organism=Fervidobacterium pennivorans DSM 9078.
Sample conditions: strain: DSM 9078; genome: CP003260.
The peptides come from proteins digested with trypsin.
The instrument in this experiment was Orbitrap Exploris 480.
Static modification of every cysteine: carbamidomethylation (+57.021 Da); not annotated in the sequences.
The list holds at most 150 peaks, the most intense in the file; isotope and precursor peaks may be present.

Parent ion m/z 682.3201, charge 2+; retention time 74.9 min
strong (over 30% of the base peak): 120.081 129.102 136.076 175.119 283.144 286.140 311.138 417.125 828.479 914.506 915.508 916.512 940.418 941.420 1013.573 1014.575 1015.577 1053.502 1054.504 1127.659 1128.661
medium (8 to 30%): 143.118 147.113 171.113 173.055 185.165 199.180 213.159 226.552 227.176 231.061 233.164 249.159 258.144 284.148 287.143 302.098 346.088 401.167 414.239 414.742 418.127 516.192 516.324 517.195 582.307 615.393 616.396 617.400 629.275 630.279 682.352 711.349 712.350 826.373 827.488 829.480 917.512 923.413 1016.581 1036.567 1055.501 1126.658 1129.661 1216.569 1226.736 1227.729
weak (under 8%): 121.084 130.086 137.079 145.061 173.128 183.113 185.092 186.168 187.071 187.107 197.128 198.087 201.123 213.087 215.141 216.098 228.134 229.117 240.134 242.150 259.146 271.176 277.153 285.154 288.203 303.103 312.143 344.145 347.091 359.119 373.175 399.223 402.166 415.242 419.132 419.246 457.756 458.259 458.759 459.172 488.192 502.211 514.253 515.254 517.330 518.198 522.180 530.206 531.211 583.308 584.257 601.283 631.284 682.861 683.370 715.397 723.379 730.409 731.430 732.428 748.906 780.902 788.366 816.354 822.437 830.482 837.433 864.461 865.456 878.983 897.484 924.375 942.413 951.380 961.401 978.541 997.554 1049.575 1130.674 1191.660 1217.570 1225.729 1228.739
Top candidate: FYINDEYMLR - 0.99
Formula: C63H90N14O18S
Error: -1.6 ppm
Intensity explained: 36%
Bond coverage: 9 of 9
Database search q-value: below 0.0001
Observed mass: 1362.626 Da
Order not fixed by the main ion series: none
Interpreted peaks:
120.081 → imm. F
121.084 → imm. F+i
136.076 → imm. Y
137.079 → imm. Y+i
175.119 → y1
271.176 → y2-NH3
283.144 → a2
284.148 → a2+i
285.154 → a2+2i
288.203 → y2
311.138 → b2
312.143 → b2+i
359.119 → internal NDE
419.246 → y3
522.180 → internal NDEY
582.307 → y4
583.308 → y4+i
711.349 → y5
712.350 → y5+i
826.373 → y6
940.418 → y7
941.420 → y7+i
1053.502 → y8
1054.504 → y8+i
1055.501 → y8+2i
1216.569 → y9
1217.570 → y9+i